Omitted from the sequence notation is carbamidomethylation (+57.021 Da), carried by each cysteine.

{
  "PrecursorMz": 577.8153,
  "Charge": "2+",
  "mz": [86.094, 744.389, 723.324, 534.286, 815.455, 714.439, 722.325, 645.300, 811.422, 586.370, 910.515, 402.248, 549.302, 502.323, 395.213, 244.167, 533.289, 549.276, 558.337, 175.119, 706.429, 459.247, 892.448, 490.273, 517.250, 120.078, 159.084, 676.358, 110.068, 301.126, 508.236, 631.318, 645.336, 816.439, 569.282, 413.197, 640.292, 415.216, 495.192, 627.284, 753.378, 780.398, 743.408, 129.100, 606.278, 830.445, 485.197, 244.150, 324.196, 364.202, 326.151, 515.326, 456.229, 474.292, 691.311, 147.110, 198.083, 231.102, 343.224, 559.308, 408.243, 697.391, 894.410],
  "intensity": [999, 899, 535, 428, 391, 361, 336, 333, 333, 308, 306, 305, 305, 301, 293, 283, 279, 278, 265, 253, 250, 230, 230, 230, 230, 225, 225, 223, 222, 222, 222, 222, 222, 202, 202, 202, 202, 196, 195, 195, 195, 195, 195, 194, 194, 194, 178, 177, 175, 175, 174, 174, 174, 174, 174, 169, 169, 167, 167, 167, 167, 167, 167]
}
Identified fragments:
mz,ion
175.119,y(1)
402.248,y(3)
515.326,y(4)
586.370,y(5)
714.439,y(6)
640.292,b(6)
753.378,b(7)
697.391,y(6)-NH3
86.094,imm. L/I
Putative peptide: (-17.03)-QESLQAILNR (highly likely)
Chemical formula: C49H83N15O17; Calculated monoisotopic mass: 1153.6091 Da; Mass error: +6.0 ppm; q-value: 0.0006; Protein's organism: Homo sapiens

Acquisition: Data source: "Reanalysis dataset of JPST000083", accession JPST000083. The sample analysed here came from Homo sapiens. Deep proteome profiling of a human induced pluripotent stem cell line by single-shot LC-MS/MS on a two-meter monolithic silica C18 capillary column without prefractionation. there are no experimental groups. Proteins were subjected to digestion with trypsin. The measurements were made on TripleTOF 5600.